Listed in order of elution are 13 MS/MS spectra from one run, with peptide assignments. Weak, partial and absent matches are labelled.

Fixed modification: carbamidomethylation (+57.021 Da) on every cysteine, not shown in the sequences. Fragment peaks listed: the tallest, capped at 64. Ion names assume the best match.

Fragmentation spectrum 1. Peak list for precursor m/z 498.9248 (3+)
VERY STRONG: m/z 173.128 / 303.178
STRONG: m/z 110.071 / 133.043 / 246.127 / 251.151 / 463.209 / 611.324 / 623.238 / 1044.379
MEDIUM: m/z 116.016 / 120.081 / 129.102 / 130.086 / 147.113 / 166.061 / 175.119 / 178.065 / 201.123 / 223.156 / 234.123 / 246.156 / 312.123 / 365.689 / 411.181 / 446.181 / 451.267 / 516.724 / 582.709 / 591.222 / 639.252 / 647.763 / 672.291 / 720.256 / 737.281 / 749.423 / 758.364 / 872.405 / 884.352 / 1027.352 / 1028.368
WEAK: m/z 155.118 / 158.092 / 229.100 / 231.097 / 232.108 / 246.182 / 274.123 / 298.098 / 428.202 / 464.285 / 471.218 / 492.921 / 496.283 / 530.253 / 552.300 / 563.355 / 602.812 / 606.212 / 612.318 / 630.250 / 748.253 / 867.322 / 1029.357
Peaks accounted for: 147.113 (y1 +K), 246.182 (y2 +V), 464.285 (y4 +AF), 563.355 (y5 +V), 749.423 (y7 +GE), 496.283 (y9 2+ +NK), 611.324 (y11 2+ +TE), 274.123 (b2 +CL), 129.102 (y1-H2O), 130.086 (y1-NH3), 552.300 (y10-NH3 2+), 602.812 (y11-NH3 2+), 133.043 (a1), 246.127 (a2), 492.921 (p-H2O 3+), 120.081 (Imm-F)
Assignment: CLTENKGEVAFVK
Confidence: almost certain
Modifications: only the fixed ones | Precursor mass error: -1.5 ppm | Bond coverage: 7 of 12 | Order not shown by the fragments: C1-L2, T3-E4, N5-K6, G7-E8, A10-F11
Probable second peptide in the scan: SLLHCFNCCGAR [z=3] - 175.119 (y1), 201.123 (b2), 246.156 (y2), 303.178 (y3), 451.267 (b4), 463.209 (y4), 623.238 (y5), 737.281 (y6), 758.364 (b6), 872.405 (b7), 884.352 (y7), 1044.379 (y8)

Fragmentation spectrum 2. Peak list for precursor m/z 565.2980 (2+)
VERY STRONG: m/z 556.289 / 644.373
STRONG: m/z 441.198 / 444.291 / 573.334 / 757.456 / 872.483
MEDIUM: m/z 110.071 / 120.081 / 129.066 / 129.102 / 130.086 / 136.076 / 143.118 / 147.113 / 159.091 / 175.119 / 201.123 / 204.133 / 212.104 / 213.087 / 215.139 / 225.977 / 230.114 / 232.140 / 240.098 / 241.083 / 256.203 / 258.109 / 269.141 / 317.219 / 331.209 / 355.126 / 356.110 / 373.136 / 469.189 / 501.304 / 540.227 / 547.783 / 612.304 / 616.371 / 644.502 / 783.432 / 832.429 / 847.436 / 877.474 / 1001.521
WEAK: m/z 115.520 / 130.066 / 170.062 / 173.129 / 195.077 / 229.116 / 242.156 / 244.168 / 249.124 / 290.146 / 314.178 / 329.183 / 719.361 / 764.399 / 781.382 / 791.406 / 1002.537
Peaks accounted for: 175.119 (y1 +R), 232.140 (y2 +G), 331.209 (y3 +V), 444.291 (y4 +I), 573.334 (y5 +E), 644.373 (y6 +A), 757.456 (y7 +I), 872.483 (y8 +D), 1001.521 (y9 +E), 258.109 (b2 +QE), 373.136 (b3 +D), 314.178 (y3-NH3), 240.098 (b2-H2O), 241.083 (b2-NH3), 355.126 (b3-H2O), 356.110 (b3-NH3), 469.189 (b4-NH3), 540.227 (b5-NH3), 781.382 (b7-H2O), 230.114 (a2), 556.289 (p-H2O 2+), 201.123 (internal DI-CO), 229.116 (internal DI)
Assignment: QEDIAEIVGR
Confidence: almost certain
Modifications: none | Precursor mass error: +3.5 ppm | Bond coverage: 9 of 9 | Order not shown by the fragments: none

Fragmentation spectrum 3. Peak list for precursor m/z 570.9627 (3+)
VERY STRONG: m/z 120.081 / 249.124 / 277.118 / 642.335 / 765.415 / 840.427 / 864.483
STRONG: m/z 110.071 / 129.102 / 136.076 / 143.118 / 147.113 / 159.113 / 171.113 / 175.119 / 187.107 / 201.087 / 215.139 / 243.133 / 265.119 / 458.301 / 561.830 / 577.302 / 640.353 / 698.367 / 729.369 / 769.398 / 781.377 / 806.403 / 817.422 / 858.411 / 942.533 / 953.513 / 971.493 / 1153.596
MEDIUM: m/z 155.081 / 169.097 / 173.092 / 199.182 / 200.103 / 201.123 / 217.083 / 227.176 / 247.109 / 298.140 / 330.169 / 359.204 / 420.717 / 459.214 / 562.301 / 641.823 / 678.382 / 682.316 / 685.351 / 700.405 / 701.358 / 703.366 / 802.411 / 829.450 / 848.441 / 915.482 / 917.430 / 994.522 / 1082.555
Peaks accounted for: 175.119 (y1 +R), 640.353 (y5), 769.398 (y6 +E), 840.427 (y7 +A), 420.717 (y7 2+), 953.513 (y8 +L), 1082.555 (y9 +E), 1153.596 (y10 +A), 577.302 (y10 2+), 641.823 (y11 2+ +E), 698.367 (y12 2+ +L), 806.403 (y14 2+ +SE), 187.107 (b2 +VS), 169.097 (b2-H2O), 298.140 (b3-H2O), 159.113 (a2), 110.071 (Imm-H)
Assignment: VSELEAELAEQSHLR
Confidence: almost certain
Modifications: none | Precursor mass error: +4.6 ppm | Bond coverage: 11 of 14 | Order not shown by the fragments: Q11-L14

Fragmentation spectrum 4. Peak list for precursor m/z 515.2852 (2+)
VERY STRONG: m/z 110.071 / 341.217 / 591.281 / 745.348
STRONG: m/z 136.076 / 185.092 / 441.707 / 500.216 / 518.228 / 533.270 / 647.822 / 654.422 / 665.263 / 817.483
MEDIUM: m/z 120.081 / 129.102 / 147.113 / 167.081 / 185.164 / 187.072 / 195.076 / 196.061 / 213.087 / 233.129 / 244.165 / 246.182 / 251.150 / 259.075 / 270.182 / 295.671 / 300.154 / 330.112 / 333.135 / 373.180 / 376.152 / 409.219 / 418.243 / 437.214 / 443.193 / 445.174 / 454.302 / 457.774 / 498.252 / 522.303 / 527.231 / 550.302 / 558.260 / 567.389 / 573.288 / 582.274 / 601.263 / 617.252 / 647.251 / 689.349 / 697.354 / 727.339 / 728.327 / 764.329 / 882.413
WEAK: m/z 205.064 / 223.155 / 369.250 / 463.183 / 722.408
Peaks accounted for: 147.113 (y1 +K), 244.165 (y2 +P), 341.217 (y3 +P), 454.302 (y4 +L), 567.389 (y5 +I), 654.422 (y6 +S), 817.483 (y7 +Y), 457.774 (y8 2+ +P), 213.087 (b2 +DP), 376.152 (b3 +Y), 463.183 (b4 +S), 689.349 (b6 +IL), 129.102 (y1-H2O), 195.076 (b2-H2O), 445.174 (b4-H2O), 558.260 (b5-H2O), 185.092 (a2), 136.076 (Imm-Y)
Assignment: DPYSILPPK
Confidence: almost certain
Modifications: none | Precursor mass error: +1.6 ppm | Bond coverage: 8 of 8 | Order not shown by the fragments: none
Probable second peptide in the scan: EM(+15.99)ALGM(+15.99)VIGELHPDDRDK [z=4] - 418.243 (y3), 518.228 (b5), 533.270 (y4), 665.263 (b6), 745.348 (y6), 764.329 (b7), 882.413 (y7)

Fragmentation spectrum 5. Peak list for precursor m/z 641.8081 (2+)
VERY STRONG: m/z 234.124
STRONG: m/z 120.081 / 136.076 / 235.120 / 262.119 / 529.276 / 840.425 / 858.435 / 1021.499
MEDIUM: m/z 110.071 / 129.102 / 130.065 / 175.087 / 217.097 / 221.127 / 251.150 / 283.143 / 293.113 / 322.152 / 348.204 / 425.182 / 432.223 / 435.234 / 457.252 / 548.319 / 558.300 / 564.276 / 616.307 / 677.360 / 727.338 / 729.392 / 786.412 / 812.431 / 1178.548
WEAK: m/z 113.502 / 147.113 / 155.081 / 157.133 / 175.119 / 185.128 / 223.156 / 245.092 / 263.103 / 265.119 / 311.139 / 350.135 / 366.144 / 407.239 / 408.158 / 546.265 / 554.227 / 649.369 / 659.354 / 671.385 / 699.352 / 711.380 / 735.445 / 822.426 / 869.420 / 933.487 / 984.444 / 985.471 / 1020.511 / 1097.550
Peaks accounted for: 175.119 (y1 +R), 457.252 (y4 +PGQ), 558.300 (y5 +T), 671.385 (y6 +L), 786.412 (y7 +D), 933.487 (y8 +F), 1020.511 (y9 +S), 263.103 (b2 +DF), 350.135 (b3 +S), 245.092 (b2-H2O), 120.081 (Imm-F)
Assignment: DFSFDLTPGQR
Confidence: highly likely
Modifications: none | Precursor mass error: +2.1 ppm | Bond coverage: 7 of 10 | Order not shown by the fragments: D1-F2, P8-Q10

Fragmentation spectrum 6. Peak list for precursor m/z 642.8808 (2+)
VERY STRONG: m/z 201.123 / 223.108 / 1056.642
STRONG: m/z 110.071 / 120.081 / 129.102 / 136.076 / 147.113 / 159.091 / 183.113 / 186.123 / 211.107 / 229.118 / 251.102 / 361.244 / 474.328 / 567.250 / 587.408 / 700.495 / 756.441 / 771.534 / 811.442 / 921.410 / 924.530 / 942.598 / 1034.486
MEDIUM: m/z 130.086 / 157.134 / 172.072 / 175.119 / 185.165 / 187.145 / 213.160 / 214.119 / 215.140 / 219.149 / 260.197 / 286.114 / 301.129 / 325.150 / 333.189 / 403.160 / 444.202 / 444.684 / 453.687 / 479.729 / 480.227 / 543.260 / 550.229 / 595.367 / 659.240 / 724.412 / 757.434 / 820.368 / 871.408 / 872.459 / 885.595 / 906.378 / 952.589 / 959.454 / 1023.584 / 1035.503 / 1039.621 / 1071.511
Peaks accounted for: 147.113 (y1 +K), 260.197 (y2 +L), 361.244 (y3 +T), 474.328 (y4 +L), 587.408 (y5 +I), 700.495 (y6 +L), 771.534 (y7 +A), 942.598 (y9 +GN), 1056.642 (y10 +N), 229.118 (b2 +EV), 129.102 (y1-H2O), 130.086 (y1-NH3), 1039.621 (y10-NH3), 211.107 (b2-H2O), 325.150 (b3-H2O), 567.250 (b6-H2O), 201.123 (a2), 172.072 (internal NG), 186.123 (internal VN-CO), 187.145 (internal LT-CO), 214.119 (internal VN), 215.140 (internal LT), 286.114 (internal NGN)
Assignment: EVNGNALILTLK
Confidence: almost certain
Modifications: none | Precursor mass error: +1.7 ppm | Bond coverage: 9 of 11 | Order not shown by the fragments: E1-V2, G4-N5

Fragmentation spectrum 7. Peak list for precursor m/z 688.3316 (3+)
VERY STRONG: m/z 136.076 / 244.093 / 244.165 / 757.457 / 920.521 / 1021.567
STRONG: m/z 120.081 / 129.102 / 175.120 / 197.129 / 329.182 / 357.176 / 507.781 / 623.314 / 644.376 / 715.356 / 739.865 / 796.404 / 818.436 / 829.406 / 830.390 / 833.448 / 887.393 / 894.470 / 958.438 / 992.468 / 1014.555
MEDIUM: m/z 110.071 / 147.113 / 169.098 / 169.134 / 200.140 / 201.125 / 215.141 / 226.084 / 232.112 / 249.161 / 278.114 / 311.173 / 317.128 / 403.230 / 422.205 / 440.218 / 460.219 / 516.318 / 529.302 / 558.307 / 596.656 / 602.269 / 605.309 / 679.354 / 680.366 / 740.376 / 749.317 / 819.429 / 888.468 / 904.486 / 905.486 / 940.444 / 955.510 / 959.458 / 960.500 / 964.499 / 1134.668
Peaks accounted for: 147.113 (y1 +K), 244.165 (y2 +P), 529.302 (y5 +GID), 829.406 (y8 +NAD), 992.468 (y9 +Y), 317.128 (b3 +CVG), 887.393 (b9), 958.438 (b10 +A), 129.102 (y1-H2O), 232.112 (a2), 244.093 (internal DGA), 357.176 (internal IDGA), 136.076 (Imm-Y)
Assignment: CVGVGEIDGAIYNADGIDPK
Confidence: almost certain
Modifications: only the fixed ones | Precursor mass error: +2.5 ppm | Bond coverage: 8 of 19 | Order not shown by the fragments: C1-G3, V4-G9, N13-D15, G16-D18

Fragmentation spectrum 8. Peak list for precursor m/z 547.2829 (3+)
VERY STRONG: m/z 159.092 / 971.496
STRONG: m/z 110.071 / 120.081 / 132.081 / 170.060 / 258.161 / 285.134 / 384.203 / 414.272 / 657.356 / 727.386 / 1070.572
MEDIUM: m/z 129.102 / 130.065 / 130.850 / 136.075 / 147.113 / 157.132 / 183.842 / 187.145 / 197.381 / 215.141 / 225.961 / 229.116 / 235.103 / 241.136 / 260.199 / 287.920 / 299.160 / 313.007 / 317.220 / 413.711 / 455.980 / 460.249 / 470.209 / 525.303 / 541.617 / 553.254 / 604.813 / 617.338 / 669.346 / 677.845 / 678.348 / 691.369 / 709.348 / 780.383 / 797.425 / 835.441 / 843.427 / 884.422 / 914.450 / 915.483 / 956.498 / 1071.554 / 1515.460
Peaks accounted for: 147.113 (y1 +K), 260.199 (y2 +L), 317.220 (y3 +G), 414.272 (y4 +P), 657.356 (y6 +DQ), 843.427 (y7 +W), 971.496 (y9 +GA), 1070.572 (y10 +V), 677.845 (y12 2+ +FH), 727.386 (y13 2+ +V), 669.346 (b5), 797.425 (b7 +GA), 129.102 (y1-H2O), 525.303 (y5-NH3), 413.711 (y7-NH3 2+), 258.161 (a2), 541.617 (p-NH3 3+), 285.134 (internal FH), 384.203 (internal VFH), 110.071 (Imm-H), 120.081 (Imm-F), 159.092 (Imm-W), 678.348 (y12 2+ iso1)
Assignment: WVFHVGAWDQPGLK
Confidence: almost certain
Modifications: none | Precursor mass error: -2.3 ppm | Bond coverage: 10 of 13 | From protein: Uncharacterized protein (LOC118314358, A0A8D3CGZ3) | Position in protein: 43-56 | Protein's organism: Scophthalmus maximus | Order not shown by the fragments: F3-H4, G6-A7, D9-Q10

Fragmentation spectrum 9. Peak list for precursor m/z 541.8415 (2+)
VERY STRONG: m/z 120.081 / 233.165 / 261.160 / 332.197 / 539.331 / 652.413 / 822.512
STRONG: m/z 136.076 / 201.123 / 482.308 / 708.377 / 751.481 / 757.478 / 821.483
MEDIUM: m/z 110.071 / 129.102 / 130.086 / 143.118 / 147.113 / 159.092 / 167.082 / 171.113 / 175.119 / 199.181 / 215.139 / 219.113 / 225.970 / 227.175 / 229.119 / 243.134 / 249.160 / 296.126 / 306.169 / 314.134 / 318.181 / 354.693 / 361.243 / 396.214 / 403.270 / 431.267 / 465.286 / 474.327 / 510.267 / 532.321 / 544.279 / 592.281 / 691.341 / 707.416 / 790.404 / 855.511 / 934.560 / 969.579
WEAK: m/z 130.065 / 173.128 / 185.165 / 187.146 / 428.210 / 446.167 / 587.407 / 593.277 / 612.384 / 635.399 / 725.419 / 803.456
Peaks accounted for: 175.119 (y1 +R), 482.308 (y4 +PPL), 539.331 (y5 +G), 652.413 (y6 +I), 751.481 (y7 +V), 822.512 (y8 +A), 969.579 (y9 +F), 261.160 (b2 +LF), 332.197 (b3 +A), 431.267 (b4 +V), 465.286 (y4-NH3), 233.165 (a2), 403.270 (a4), 143.118 (internal AV-CO), 171.113 (internal AV), 219.113 (internal FA), 318.181 (internal FAV), 120.081 (Imm-F)
Assignment: LFAVIGPPLR
Confidence: almost certain
Modifications: none | Precursor mass error: +3.4 ppm | Bond coverage: 7 of 9 | Order not shown by the fragments: P7-L9
Probable second peptide in the scan: FLSM(+15.99)LLTLK [z=2] - 147.113 (y1), 361.243 (y3), 474.327 (y4), 821.483 (y7), 934.560 (y8)

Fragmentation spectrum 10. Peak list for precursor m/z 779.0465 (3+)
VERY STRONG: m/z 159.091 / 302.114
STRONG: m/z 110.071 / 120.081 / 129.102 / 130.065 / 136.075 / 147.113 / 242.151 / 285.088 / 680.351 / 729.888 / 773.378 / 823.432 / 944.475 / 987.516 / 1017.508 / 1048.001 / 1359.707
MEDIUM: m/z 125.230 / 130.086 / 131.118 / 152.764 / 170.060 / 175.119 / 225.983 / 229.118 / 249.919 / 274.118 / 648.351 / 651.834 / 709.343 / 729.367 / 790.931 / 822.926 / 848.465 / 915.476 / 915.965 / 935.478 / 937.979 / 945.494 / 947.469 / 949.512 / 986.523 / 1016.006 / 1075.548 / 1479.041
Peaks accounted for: 147.113 (y1 +K), 986.523 (y8), 651.834 (y11 2+ +STQ), 1359.707 (y12 +G), 680.351 (y12 2+), 729.888 (y13 2+ +V), 822.926 (y14 2+ +W), 915.476 (y16 2+ +GQ), 1017.508 (y18 2+ +FG), 302.114 (b2 +WD), 129.102 (y1-H2O), 130.086 (y1-NH3), 648.351 (y12-CH4SO 2+), 790.931 (y14-CH4SO 2+), 935.478 (y17-NH3 2+), 274.118 (a2), 773.378 (p-NH3 3+), 110.071 (Imm-H), 120.081 (Imm-F), 159.091 (Imm-W), 823.432 (y14 2+ iso1)
Assignment: WDFGGQWVGSTQTHIM(+15.99)ELVK
Confidence: highly likely
Modifications: oxidation on M16 | Precursor mass error: +3.2 ppm | Bond coverage: 8 of 19 | From protein: Amine oxidase (si:ch211-127i16.2, A0A8D3AYB6) | Position in protein: 60-79 | Protein's organism: Scophthalmus maximus | Order not shown by the fragments: W1-D2, F3-G4, G5-Q6, S10-Q12, T13-V19

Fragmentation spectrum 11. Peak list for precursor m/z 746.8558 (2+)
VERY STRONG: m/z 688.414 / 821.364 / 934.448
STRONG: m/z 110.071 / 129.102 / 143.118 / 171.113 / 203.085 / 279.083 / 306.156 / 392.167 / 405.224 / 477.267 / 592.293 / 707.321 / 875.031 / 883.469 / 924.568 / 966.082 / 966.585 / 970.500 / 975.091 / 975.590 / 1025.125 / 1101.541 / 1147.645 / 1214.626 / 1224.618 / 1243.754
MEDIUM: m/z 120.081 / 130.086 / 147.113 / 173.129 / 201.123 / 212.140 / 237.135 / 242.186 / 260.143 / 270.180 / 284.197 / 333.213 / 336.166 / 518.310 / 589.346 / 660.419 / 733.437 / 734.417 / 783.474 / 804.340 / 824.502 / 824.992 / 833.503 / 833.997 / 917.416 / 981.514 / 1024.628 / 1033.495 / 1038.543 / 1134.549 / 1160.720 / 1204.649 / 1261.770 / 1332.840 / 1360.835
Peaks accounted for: 883.469 (y7), 970.500 (y8 +S), 1101.541 (y9 +M), 1214.626 (y10 +L), 279.083 (b2 +M(+15.99)M), 392.167 (b3 +L), 120.081 (Imm-F)
Assignment: M(+15.99)MLMSPLTSYFR
Confidence: about even
Lower-ranked matches: MM(+15.99)LMSPLTSYFR - about even
From protein: Microsomal glutathione S-transferase 1.1 (LOC118301297, A0A8D3BC97) | Position in protein: 86-97 | Protein's organism: Scophthalmus maximus

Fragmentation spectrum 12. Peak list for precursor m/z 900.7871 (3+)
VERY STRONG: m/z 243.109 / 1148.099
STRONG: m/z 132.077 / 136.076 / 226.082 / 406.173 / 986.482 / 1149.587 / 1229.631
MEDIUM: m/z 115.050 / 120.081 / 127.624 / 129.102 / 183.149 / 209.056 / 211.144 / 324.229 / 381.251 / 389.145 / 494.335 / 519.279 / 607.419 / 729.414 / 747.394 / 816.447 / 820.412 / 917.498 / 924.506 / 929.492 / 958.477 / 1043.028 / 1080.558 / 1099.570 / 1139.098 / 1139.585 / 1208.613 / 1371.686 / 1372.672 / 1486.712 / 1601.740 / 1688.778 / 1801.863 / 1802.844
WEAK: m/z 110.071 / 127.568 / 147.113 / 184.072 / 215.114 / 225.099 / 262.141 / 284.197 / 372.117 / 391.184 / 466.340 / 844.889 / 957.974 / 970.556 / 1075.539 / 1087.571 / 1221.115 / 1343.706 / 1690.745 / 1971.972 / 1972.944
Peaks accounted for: 147.113 (y1 +K), 262.141 (y2 +D), 391.184 (y3 +E), 519.279 (y4 +K), 729.414 (y6 +PI), 816.447 (y7 +S), 917.498 (y8 +T), 1080.558 (y9 +Y), 1208.613 (y10 +Q), 1371.686 (y11 +Y), 1486.712 (y12 +D), 1601.740 (y13 +D), 1688.778 (y14 +S), 844.889 (y14 2+), 1801.863 (y15 +L), 957.974 (y16 2+ +L), 986.482 (y17 2+ +G), 1043.028 (y18 2+ +L), 1099.570 (y19 2+ +I), 1148.099 (y20 2+ +P), 1229.631 (y21 2+ +Y), 243.109 (b2 +NQ), 406.173 (b3 +Y), 129.102 (y1-H2O), 1139.098 (y20-H2O 2+), 1139.585 (y20-NH3 2+), 1221.115 (y21-NH3 2+), 225.099 (b2-H2O), 226.082 (b2-NH3), 389.145 (b3-NH3), 215.114 (a2), 183.149 (internal PI-CO), 211.144 (internal PI), 284.197 (internal ILG), 324.229 (internal PIL), 381.251 (internal PILG), 494.335 (internal PILGL), 607.419 (internal PILGLL), 136.076 (Imm-Y), 958.477 (y16 2+ iso1)
Assignment: NQYPILGLLSDDYQYTSPIKEDK
Confidence: almost certain
Modifications: none | Precursor mass error: +2.4 ppm | Bond coverage: 20 of 22 | Order not shown by the fragments: N1-Q2, P18-I19

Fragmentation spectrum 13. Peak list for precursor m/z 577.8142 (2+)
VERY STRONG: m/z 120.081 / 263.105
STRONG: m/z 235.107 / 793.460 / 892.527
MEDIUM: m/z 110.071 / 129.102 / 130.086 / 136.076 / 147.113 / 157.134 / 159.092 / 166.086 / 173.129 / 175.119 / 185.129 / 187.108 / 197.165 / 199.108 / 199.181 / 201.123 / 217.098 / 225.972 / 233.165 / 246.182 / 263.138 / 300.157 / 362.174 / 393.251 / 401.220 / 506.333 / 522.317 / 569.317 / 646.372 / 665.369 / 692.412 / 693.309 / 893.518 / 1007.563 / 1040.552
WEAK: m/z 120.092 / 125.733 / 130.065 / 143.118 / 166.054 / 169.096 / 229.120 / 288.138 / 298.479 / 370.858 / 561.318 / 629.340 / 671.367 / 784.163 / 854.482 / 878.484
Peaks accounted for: 147.113 (y1 +K), 246.182 (y2 +V), 393.251 (y3 +F), 506.333 (y4 +L), 692.412 (y5 +W), 793.460 (y6 +T), 892.527 (y7 +V), 1007.563 (y8 +D), 263.105 (b2 +FD), 362.174 (b3 +V), 129.102 (y1-H2O), 130.086 (y1-NH3), 235.107 (a2), 173.129 (internal VT-CO), 201.123 (internal VT), 401.220 (internal TWL), 120.081 (Imm-F), 159.092 (Imm-W)
Assignment: FDVTWLFVK
Confidence: almost certain
Modifications: none | Precursor mass error: -2.9 ppm | Bond coverage: 8 of 8 | Order not shown by the fragments: none

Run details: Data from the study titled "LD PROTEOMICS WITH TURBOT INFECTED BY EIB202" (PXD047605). The sample was obtained from Scophthalmus maximus. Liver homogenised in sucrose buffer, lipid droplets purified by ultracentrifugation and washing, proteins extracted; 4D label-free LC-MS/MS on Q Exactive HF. Experimental condition: material: liver lipid droplets; time: 48 hours post-injection; treatment: PBS injection (control). The proteins had been digested by trypsin. Spectra were acquired by HCD fragmentation; the instrument was Q Exactive HF.